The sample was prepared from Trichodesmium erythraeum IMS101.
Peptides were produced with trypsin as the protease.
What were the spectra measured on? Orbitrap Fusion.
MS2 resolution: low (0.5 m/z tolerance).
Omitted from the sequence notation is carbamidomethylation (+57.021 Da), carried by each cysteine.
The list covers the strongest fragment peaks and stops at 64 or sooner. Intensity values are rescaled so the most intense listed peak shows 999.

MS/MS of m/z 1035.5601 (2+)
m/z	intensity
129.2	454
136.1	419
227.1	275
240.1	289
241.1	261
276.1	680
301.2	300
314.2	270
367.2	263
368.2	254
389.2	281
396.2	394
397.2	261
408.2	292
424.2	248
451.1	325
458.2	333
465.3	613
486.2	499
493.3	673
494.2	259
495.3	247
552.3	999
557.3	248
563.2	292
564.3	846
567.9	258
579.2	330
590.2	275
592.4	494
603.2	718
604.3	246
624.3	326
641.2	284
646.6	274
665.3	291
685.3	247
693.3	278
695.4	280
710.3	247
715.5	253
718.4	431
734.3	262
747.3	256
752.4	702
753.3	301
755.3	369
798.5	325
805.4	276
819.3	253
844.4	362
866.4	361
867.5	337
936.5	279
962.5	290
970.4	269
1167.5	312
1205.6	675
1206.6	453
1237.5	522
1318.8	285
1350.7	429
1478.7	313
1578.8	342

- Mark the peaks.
  - y4, 552.3
- y6, 752.4
- y2, 276.1
- b12, 1205.6
- b5, 493.3
- a5, 465.3
- y11, 1237.5
- b6, 592.4
- b12 13C, 1206.6
- y12, 1350.7
- imm(Y), 136.1
- y13, 1478.7
- y6 13C, 753.3
- b18^2+, 962.5
- b13, 1318.8
- y3, 389.2
- b14^2+, 695.4
- y8, 936.5
- a8, 805.4
- y6-18, 734.3
- b5 13C, 494.2
- b11^2+, 567.9

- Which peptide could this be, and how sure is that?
  [-17.0265]-QGKPVVQLATEAIAEYLEK [99%]

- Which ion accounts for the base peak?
  The identity of the m/z 552.3 peak is y4: the last 4 residues (YLEK), charge 1+.